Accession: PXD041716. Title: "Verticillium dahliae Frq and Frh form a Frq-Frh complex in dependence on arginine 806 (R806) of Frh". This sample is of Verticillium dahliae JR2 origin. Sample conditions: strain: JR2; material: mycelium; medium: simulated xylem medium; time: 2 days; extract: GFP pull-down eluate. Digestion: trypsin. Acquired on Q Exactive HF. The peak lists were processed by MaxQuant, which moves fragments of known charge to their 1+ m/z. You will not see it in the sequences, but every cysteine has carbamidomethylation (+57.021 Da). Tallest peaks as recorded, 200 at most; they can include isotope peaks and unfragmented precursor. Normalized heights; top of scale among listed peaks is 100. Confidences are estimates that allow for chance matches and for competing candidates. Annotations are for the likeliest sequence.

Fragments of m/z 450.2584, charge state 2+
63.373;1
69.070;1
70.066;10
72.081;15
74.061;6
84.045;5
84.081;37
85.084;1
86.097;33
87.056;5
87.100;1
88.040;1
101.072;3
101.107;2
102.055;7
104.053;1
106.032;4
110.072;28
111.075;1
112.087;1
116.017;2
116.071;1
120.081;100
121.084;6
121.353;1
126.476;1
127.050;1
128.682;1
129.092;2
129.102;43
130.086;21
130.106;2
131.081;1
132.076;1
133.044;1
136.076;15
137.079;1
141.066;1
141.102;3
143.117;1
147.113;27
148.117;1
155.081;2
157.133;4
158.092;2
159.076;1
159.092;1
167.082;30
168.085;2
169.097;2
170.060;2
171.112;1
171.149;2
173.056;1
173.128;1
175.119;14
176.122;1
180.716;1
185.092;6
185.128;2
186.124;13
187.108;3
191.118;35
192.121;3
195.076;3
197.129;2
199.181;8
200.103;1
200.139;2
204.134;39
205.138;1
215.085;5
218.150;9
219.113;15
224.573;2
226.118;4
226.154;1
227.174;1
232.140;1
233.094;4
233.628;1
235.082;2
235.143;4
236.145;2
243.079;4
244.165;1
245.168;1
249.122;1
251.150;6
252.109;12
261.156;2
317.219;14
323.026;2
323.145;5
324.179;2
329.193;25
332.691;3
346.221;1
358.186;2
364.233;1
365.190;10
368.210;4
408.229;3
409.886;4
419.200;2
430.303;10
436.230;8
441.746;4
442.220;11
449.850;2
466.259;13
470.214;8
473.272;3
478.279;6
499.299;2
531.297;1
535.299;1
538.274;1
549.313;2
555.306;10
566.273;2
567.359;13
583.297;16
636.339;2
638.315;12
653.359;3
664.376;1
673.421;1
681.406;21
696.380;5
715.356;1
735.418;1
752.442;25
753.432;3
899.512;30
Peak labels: 147.113 (y1 +K), 204.134 (y2 +G), 317.219 (y3 +I), 430.303 (y4 +L), 567.359 (y5 +H), 681.406 (y6 +N), 752.442 (y7 +A), 219.113 (b2 +FA), 470.214 (b4 +NH), 583.297 (b5 +L), 696.380 (b6 +I), 129.102 (y1-18), 130.086 (y1-17), 186.124 (y2-18), 187.108 (y2-17), 664.376 (y6-17), 332.691 (y6-17(2+)), 735.418 (y7-17), 368.210 (y7-17(2+)), 566.273 (b5-17), 191.118 (a2), 442.220 (a4), 555.306 (a5), 441.746 (precursor-17(2+)), 899.512 (precursor), 143.117 (int(IG-28)), 171.112 (int(IG)), 199.181 (int(LI-28)), 227.174 (int(LI)), 251.150 (int(HL)), 252.109 (int(NH)), 323.145 (int(ANH)), 364.233 (int(HLI)), 436.230 (int(ANHL)), 478.279 (int(NHLI)), 84.081 (imm K-17), 86.097 (imm L/I), 87.056 (imm N), 101.107 (imm K), 110.072 (imm H), 120.081 (imm F), 85.084 (imm K-17 13C), 87.100 (imm L/I 13C), 111.075 (imm H 13C), 121.084 (imm F 13C), 130.106 (y1-18 13C), 148.117 (y1 13C), 192.121 (a2 13C), 205.138 (y2 13C)
Sequence: FANHLIGK (secure)
Molecular formula: C42H66N12O10
Calculated mass: 898.5025 Da
Precursor mass error: -0.3 ppm
Intensity explained: 68%
Neutral mass: 898.502 Da
Order taken from the database: none